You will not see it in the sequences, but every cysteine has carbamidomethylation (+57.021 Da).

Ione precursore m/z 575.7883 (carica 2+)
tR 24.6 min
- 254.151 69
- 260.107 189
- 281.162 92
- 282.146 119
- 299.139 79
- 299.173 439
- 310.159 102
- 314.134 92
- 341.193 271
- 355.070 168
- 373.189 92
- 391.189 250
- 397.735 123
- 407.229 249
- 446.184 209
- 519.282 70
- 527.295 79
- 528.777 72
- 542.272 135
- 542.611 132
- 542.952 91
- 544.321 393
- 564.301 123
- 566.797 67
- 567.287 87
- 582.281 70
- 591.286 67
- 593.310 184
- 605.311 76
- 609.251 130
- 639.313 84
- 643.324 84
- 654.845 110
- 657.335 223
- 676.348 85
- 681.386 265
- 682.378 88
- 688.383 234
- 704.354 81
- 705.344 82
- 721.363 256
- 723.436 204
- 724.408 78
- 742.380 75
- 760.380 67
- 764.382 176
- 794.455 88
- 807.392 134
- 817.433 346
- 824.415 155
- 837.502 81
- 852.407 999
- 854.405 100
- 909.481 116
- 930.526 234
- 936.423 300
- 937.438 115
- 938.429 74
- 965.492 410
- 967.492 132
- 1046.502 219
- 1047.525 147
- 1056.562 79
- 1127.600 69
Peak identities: 407.229 is y3; 593.310 is y4; 721.363 is y5; 852.407 is y6; 965.492 is y7; 299.173 is b3; 281.162 is b3-H2O; 282.146 is b3-NH3; 373.189 is int. IMQ; 446.184 is int. MQW; 609.251 is int. MQWY
Peptide: NAIMQWYPK 99%
Modified residues: none
Theoretical neutral mass: 1149.5641 Da
Matched intensity: 31%
Neutral mass: 1149.562 Da

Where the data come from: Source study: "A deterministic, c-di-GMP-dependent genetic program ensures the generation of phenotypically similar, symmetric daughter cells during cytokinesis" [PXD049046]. The sample is from Myxococcus xanthus. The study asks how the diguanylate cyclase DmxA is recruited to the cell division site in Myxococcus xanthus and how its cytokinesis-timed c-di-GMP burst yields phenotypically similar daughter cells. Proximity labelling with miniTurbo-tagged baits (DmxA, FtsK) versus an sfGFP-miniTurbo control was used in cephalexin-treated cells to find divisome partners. Conditions of this sample: material: cells; treatment: biotin 100 µM and cephalexin 35 µg/ml; time: 4 h; medium: 1% CTT liquid medium; extract: streptavidin enrichment of biotinylated proteins, on-bead tryptic digest. Digestion protease: trypsin. Instrument: Orbitrap Exploris 480 (fragmentation by HCD).